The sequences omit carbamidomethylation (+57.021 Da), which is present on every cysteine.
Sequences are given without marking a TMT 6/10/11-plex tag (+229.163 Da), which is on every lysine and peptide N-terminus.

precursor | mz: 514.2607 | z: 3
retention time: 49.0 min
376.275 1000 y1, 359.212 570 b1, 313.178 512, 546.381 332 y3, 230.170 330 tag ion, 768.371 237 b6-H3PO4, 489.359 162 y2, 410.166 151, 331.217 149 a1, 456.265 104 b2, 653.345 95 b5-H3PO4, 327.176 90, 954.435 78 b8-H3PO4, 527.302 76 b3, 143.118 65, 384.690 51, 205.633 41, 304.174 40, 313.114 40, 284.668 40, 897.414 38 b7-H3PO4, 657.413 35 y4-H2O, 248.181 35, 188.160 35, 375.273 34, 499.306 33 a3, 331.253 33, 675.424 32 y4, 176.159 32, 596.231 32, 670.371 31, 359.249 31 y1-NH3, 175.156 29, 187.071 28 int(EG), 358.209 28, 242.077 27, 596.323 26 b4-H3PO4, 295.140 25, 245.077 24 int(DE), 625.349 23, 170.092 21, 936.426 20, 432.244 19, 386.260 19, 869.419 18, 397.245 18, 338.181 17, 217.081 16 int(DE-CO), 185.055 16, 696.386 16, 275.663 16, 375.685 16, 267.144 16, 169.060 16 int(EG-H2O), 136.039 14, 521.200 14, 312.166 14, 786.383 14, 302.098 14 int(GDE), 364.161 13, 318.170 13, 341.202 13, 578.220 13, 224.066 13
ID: EPAS[Phospho]GDEGIK
Conf.: high
PTMs: phosphorylation on S4
Elemental formula: C57[13C]8H108N13[15N]2O25P
Calculated mass: 1539.7587 Da
Source protein: Proliferation marker protein Ki-67 (MKI67, P46013)
Residues: 2635-2644
Species: Homo sapiens
Order taken from the database: S4-D6

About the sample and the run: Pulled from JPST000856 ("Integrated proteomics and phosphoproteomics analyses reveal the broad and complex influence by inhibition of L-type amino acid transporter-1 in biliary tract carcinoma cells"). The sample originates from Homo sapiens. The sample: strain: KKU-213; material: biliary tract cancer cells; extract: IMAC phosphopeptide enrichment. Digestion enzyme: trypsin. For these measurements the instrument was Q Exactive.